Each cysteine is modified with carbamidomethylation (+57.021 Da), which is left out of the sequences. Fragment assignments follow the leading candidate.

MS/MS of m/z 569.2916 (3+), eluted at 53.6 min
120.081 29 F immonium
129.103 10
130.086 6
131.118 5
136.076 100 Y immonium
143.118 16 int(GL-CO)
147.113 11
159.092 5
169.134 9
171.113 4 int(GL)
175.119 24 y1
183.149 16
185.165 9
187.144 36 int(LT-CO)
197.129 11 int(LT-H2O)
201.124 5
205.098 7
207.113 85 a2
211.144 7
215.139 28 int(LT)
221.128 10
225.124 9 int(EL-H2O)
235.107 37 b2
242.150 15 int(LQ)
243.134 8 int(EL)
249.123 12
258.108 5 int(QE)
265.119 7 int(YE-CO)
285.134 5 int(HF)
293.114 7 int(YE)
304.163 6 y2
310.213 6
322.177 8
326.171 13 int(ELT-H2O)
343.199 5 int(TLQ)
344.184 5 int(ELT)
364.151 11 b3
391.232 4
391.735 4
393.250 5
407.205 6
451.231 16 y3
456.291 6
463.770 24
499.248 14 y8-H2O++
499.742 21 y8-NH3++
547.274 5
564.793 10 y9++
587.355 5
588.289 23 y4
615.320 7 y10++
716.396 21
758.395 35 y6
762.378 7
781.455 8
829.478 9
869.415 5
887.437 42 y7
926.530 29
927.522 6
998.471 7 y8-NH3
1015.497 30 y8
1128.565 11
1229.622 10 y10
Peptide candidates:
* AYELTLQEGLHFER (confident)
Formula: C77H116N20O24
Calculated mass: 1704.8471 Da
Explained intensity: 71%
Stretches of unproven order: A1-Y2, G9-L10

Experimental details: Digestion was done with trypsin. Fragmentation mode: HCD.